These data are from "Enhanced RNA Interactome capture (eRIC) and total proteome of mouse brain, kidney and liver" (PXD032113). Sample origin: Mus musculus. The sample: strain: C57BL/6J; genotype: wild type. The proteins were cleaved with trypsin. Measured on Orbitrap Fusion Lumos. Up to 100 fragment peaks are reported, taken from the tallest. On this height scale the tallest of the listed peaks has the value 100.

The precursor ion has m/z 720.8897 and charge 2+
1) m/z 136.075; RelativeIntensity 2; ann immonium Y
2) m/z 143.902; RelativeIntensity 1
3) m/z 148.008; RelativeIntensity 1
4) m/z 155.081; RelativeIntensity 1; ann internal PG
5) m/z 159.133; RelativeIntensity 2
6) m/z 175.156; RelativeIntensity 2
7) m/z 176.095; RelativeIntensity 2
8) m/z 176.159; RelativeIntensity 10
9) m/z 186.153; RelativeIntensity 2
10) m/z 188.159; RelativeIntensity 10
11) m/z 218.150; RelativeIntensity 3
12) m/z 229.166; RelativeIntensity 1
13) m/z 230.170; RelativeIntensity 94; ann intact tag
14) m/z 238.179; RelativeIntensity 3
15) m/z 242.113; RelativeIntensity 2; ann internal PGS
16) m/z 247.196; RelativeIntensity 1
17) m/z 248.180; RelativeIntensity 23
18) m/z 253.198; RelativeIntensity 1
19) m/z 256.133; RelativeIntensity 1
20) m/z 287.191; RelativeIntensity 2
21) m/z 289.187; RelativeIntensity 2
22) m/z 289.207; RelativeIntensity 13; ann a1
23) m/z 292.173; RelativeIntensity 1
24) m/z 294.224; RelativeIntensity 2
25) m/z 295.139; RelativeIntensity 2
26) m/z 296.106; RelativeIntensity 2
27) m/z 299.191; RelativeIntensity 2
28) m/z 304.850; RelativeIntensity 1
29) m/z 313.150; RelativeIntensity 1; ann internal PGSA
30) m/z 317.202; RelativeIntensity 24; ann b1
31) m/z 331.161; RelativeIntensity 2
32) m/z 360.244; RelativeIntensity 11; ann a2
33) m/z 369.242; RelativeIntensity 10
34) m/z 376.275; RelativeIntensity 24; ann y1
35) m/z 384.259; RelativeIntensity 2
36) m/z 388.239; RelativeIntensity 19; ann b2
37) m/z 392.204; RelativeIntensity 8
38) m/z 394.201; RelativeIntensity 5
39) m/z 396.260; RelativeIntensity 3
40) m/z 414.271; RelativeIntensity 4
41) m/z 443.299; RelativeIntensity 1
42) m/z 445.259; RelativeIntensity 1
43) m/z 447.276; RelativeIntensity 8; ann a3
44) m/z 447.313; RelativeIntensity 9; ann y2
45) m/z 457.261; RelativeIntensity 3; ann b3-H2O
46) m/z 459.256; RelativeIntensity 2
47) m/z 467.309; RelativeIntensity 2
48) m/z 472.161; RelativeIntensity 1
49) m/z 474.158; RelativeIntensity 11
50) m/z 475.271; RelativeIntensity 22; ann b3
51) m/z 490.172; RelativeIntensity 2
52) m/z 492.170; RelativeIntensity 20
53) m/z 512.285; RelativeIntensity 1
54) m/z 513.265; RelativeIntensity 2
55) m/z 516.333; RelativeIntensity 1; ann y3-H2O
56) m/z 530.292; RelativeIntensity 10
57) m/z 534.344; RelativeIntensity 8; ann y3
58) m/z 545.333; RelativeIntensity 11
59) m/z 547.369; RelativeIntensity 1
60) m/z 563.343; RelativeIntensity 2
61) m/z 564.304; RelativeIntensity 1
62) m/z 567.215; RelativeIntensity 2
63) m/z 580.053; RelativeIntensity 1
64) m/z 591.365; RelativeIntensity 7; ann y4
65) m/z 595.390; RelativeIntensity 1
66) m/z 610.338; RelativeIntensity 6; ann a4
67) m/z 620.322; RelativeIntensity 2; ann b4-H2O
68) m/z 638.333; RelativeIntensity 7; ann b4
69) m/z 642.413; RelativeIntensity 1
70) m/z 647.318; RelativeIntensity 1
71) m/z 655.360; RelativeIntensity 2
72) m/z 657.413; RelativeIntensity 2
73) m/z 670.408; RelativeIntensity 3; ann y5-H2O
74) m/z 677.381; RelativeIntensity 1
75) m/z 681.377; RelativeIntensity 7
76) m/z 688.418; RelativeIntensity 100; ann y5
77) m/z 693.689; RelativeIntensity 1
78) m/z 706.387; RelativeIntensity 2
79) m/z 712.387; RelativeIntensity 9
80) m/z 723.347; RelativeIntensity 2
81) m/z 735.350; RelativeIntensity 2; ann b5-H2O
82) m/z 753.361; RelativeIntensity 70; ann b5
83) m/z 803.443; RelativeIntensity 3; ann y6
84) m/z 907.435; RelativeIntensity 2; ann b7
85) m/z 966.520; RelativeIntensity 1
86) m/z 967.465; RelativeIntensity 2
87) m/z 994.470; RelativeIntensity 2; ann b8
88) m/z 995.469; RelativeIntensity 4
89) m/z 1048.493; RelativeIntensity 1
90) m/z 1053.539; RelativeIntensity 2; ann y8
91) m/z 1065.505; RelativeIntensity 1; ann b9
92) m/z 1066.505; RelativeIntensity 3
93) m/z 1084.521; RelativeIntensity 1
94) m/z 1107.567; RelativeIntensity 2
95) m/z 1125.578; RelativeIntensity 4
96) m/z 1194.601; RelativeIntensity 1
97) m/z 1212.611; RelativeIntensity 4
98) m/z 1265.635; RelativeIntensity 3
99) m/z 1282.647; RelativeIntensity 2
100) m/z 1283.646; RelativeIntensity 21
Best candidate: [+229.1629]-SASYDPGSAK[+229.1629]
Chance of being right: 0.99
Modifications: a TMT 6/10/11-plex tag on the N-terminus and a TMT 6/10/11-plex tag on K10
Molecular formula: C57[13C]8H103N13[15N]2O21
Calculated mass: 1439.7662 Da
Error: -0.9 ppm
Matched intensity: 63%
Bonds covered: 9 of 9
Protein match: Carbonic anhydrase 3 (Ca3, P16015)
Protein positions: 48-57
Precursor neutral mass: 1439.765 Da
Termini: one end was not made by the enzyme